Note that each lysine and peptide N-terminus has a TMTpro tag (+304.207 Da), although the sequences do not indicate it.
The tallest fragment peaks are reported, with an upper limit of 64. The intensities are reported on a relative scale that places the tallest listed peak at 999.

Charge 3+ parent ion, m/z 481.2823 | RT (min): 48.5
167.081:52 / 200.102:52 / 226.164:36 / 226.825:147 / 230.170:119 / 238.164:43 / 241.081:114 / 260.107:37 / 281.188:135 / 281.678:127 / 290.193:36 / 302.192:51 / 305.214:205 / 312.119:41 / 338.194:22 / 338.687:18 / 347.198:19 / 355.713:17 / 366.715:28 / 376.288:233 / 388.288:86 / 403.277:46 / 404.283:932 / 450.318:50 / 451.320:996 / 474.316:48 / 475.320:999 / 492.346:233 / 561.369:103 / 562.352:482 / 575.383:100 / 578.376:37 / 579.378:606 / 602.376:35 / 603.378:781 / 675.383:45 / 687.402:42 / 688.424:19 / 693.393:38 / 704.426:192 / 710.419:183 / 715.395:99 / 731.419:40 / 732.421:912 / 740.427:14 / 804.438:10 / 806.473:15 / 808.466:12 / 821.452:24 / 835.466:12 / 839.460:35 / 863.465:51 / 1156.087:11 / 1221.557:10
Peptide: VAQEMQK
Match confidence: near certain
Lower-ranked matches: none
Mods: only the fixed ones | Molecular formula: C50[13C]14H110N12[15N]4O18S | Precursor error: -0.4 ppm | Neutral mass: 1440.825 Da
Fragment matches: 451.320: y1, 226.164: y1 2+, 579.378: y2, 290.193: y2 2+, 710.419: y3, 355.713: y3 2+, 839.460: y4, 404.283: b1, 475.320: b2, 603.378: b3, 732.421: b4, 863.465: b5, 561.369: y2-H2O, 562.352: y2-NH3, 281.678: y2-NH3 2+, 693.393: y3-NH3, 347.198: y3-NH3 2+, 821.452: y4-H2O, 715.395: b4-NH3, 376.288: a1, 575.383: a3, 704.426: a4, 835.466: a5, 200.102: int AQ, 260.107: int MQ, 305.214: cleaved tag

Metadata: Proteolysis was carried out with trypsin. Note that the instrument was Orbitrap Fusion Lumos.